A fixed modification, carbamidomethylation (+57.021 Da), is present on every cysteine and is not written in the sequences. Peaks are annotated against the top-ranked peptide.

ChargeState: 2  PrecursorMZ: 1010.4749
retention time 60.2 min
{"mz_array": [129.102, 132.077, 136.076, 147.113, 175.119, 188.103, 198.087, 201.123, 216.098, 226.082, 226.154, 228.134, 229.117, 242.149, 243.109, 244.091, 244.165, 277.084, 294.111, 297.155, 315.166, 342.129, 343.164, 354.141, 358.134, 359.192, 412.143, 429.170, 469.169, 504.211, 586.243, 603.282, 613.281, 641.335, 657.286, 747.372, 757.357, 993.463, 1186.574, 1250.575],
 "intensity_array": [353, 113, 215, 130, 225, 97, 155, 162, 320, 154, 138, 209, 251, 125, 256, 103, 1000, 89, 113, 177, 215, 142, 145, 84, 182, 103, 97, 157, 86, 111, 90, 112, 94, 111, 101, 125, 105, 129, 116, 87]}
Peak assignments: 147.11 = y1; 244.17 = y2; 359.19 = y3; 747.37 = y7; 993.46 = y9; 1250.58 = y12; 229.12 = b2; 343.16 = b3; 586.24 = b5; 657.29 = b6; 129.10 = y1-H2O; 226.15 = y2-H2O; 1186.57 = y12-CH4SO; 201.12 = a2; 315.17 = a3; 358.13 = int. NQD; 429.17 = int. NQDA
Proposed peptides:
  VENQDAIDAAM[Oxidation]VGM[Oxidation]LADPK, probability 0.99
Modifications: oxidation on M11 and oxidation on M14; Calculated mass: 2018.9289 Da; Mass error: +3.1 ppm; Bond coverage: 10 of 18; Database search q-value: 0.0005

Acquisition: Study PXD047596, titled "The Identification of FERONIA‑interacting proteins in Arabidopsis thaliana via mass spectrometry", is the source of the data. The sample was sourced from Arabidopsis thaliana. Proteins were cut into peptides with trypsin. Acquisition details: instrument Q Exactive HF-X, fragmentation HCD.